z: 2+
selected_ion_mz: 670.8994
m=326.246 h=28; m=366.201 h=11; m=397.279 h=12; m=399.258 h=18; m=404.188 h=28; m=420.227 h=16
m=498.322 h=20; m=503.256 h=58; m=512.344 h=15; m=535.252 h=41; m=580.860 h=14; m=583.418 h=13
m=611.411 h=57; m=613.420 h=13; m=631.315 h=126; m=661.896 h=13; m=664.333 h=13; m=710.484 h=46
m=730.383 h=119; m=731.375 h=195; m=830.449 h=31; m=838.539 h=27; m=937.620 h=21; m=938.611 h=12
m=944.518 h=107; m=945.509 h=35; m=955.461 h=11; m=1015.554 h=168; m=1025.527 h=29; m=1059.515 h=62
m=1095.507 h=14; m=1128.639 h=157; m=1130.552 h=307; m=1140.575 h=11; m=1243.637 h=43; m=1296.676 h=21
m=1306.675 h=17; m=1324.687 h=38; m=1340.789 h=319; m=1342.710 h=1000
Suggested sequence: LVIAK(hib)VQVGDGR
Confidence in the match: 90%
Mods: hydroxyisobutyrylation on K5
Precursor mass error: +1.4 ppm
Explained intensity: 40%
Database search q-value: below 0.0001
Protein match: Basal cell adhesion molecule (Bcam, Q9R069)
Residues: 103-114
Organism: Mus musculus
What each peak is: 326.246: b3, 397.279: b4, 399.258: internal IAK(hib), 404.188: y4, 503.256: y5, 583.418: a5, 611.411: b5, 631.315: y6, 661.896: parent-18^2+, 710.484: b6, 730.383: y7, 838.539: b7, 937.620: b8, 944.518: y8, 1015.554: y9, 1128.639: y10, 1340.789: parent

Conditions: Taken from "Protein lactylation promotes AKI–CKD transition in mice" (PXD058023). Sample source (organism): Mus musculus. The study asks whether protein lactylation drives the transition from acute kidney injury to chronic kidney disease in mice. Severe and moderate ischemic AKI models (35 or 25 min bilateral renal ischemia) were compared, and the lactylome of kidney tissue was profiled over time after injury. Sample conditions: material: kidney. Cleavage enzyme: trypsin. Note that the instrument was timsTOF Pro. These are deconvoluted peaks, so an ion of higher charge, the precursor included, can appear at its 1+ m/z.